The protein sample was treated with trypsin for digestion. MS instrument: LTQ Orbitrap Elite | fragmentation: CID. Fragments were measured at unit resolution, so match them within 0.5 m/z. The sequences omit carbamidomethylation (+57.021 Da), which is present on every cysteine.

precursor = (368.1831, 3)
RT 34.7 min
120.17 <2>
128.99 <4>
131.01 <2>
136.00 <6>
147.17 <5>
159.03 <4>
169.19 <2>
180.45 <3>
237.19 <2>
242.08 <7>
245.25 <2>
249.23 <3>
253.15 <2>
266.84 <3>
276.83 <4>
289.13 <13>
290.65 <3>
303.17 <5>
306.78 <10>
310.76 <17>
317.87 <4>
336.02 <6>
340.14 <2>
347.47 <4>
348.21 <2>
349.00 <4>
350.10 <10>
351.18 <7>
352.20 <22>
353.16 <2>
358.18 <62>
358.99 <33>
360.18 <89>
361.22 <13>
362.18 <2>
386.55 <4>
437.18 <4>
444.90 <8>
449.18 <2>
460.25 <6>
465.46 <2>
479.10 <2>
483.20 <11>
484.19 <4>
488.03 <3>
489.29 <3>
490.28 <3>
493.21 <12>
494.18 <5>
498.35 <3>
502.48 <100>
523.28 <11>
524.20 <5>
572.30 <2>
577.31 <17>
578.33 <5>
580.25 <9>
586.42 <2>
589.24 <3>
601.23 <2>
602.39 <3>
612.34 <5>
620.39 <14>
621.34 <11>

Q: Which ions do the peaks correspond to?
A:
136.00	imm(Y)
147.17	y1
303.17	y3
310.76	y6^2
352.20	b3
353.16	b3 M+1
360.18	y4
361.22	y4 M+1
444.90	y8^2
483.20	b4
484.19	b4 M+1
493.21	y9-H2O^2
502.48	y9^2
523.28	y5
524.20	y5 M+1
580.25	b5
620.39	y6

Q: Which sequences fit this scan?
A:
- VDHMPYGGVK, probability 0.99

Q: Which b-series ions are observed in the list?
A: b3, b4 and b5.

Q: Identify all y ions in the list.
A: y1, y3, y4, y5, y6, y8 and y9.